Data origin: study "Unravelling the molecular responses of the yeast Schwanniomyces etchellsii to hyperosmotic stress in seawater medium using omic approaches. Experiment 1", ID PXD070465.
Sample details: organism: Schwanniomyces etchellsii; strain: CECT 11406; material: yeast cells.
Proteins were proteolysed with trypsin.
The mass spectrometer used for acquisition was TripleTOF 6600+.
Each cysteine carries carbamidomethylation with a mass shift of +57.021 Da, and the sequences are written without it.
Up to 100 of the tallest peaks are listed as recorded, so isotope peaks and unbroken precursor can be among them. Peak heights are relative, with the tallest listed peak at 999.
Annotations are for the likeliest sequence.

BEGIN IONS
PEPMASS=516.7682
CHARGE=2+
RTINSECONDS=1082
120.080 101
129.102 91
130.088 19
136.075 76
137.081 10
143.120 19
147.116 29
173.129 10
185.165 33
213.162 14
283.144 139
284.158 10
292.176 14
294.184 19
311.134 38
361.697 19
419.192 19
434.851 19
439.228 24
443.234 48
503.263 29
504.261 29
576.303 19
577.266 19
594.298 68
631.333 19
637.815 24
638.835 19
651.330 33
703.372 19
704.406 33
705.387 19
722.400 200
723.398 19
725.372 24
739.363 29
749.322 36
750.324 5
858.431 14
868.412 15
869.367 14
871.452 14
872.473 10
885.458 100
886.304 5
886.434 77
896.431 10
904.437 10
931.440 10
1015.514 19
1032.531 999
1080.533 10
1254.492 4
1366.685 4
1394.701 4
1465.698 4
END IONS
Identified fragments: imm. F (120.080), y1-H2O (129.102), y1-NH3 (130.088), imm. Y (136.075), a2 (283.144), y2 (294.184), b2 (311.134), y5++ (361.697), b3 (439.228), y6++ (443.234), y4-NH3 (577.266), y4 (594.298), y5 (722.400), y5 M+1 (723.398), b5 (739.363), a6 (858.431), b6-H2O (868.412), y6 (885.458), b6 (886.434), prec (1032.531)
Peptide matches:
- FYKNWFK: probable
PTMs: none
Chemical formula: C54H69N11O10
Matched intensity: 78%
Backbone bonds with an ion: 5 of 6
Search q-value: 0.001
Observed mass: 1031.522 Da
Residues whose order the peaks leave open: N4-W5